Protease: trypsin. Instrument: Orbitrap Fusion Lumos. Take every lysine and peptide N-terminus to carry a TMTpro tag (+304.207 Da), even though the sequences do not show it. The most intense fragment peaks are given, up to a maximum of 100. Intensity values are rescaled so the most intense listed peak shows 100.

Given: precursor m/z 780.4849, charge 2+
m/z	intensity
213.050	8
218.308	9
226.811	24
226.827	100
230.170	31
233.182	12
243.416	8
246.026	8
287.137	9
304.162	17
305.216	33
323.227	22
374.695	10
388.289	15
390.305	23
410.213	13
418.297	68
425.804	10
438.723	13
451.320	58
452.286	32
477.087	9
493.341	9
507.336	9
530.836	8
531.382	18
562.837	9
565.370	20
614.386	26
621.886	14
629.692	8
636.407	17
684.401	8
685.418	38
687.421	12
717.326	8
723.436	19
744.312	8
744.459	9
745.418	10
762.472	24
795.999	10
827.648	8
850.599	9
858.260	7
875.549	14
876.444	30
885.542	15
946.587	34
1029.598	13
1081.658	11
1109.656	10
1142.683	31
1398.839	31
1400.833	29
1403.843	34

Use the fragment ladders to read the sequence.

A neutral mass of 1558.955 Da follows from the precursor at m/z 780.4849 with charge 2+.

y series | from C-terminus | start H2O + H+ (19.018):
y1 451.320: +432.302 = K(+304.21)
y2 614.386: +163.066 = Y
y3 685.418: +71.032 = A
y5 885.542: +200.124 = a gap that may be L/I + S, or T + V (this step gives no order)
y7 1029.598: +144.056 = a gap that may be G + S (this step gives no order)
y8 1142.683: +113.085 = L/I
Gap from the last y ion to MH+: 417.28 = L/I with the terminal +304.21

Take a proton (1.007) as the start and read the b series from the N-terminus:
b1 418.297: +417.290 = L/I with the terminal +304.21
b2 531.382: +113.085 = L/I
b? 762.472: +231.090 = a gap, not read here
b? 875.549: +113.077 = L/I
b? 946.587: +71.038 = A
b? 1109.656: +163.069 = Y
From: last b ion; to: whole peptide (MH+ - H2O); difference: 432.30 = K(+304.21)

b 762.472 plus y 885.542 differs from the neutral mass plus two protons by 87.04 = S

The steps fix LL<gap 144.056>SLAYK, where a mass stands for residues that they leave open. I and L are not distinguished.

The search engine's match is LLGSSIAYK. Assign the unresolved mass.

The gap of 144.056 is GS, calculated 144.053.
Calculated mass 1558.958 Da; observed 1558.955 Da.

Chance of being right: 99%
Labelled peaks:
  418.297 b1
  451.320 y1
  685.418 y3
  946.587 b7
  305.216 whole tag
  1142.683 y8
  614.386 y2
  762.472 b5
  390.305 a1
  531.382 b2
  885.542 y5
  875.549 b6
  1029.598 y7
  1081.658 a8
  1109.656 b8
  744.459 b5-H2O
  562.837 y8-H2O++